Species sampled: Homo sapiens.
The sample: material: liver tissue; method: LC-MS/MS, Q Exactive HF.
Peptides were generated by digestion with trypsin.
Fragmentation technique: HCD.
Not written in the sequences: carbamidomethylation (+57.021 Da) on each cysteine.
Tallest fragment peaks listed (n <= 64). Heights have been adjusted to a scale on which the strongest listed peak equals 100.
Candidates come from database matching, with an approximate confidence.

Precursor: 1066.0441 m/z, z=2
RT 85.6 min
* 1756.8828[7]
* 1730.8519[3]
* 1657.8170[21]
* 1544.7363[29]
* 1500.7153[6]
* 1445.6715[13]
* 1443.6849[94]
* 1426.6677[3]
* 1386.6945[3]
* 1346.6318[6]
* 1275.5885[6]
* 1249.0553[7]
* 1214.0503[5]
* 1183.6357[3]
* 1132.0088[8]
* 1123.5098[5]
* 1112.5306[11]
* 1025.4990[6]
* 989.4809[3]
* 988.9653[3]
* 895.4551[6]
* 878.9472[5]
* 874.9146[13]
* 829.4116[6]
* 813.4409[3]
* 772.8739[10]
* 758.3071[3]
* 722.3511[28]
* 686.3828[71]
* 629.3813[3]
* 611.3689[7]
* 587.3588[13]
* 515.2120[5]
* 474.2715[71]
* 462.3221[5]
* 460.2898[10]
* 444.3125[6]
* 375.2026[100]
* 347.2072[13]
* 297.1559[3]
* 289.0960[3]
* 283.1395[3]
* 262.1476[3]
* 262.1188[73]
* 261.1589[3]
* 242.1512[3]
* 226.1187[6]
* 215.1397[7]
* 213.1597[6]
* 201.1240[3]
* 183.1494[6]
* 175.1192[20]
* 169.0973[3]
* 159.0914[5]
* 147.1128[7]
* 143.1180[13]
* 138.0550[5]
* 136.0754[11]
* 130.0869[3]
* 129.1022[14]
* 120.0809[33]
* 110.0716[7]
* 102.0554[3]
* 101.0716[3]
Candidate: [Carbamyl]-AFIVLTPAYSSHDPEALTR (confidence 99%)
Modified residues: carbamylation on the N-terminus
Calculated monoisotopic mass: 2130.0746 Da
Matched intensity: 78%
Observed mass: 2130.074 Da
Stretches of unproven order: A1-F2, S11-D13, P14-E15, A16-T18
Peak assignments: [(175.1192, "y1"), (460.2898, "y4"), (686.3828, "y6"), (1025.4990, "y9"), (1112.5306, "y10"), (1275.5885, "y11"), (1346.6318, "y12"), (1443.6849, "y13"), (722.3511, "y13++"), (1544.7363, "y14"), (772.8739, "y14++"), (1657.8170, "y15"), (829.4116, "y15++"), (1756.8828, "y16"), (878.9472, "y16++"), (262.1188, "b2"), (375.2026, "b3"), (474.2715, "b4"), (587.3588, "b5"), (1426.6677, "y13-NH3"), (347.2072, "a3"), (169.0973, "int PA"), (213.1597, "int IV"), (215.1397, "int LT"), (261.1589, "int FI"), (102.0554, "Imm-E"), (110.0716, "Imm-H"), (120.0809, "Imm-F"), (136.0754, "Imm-Y")]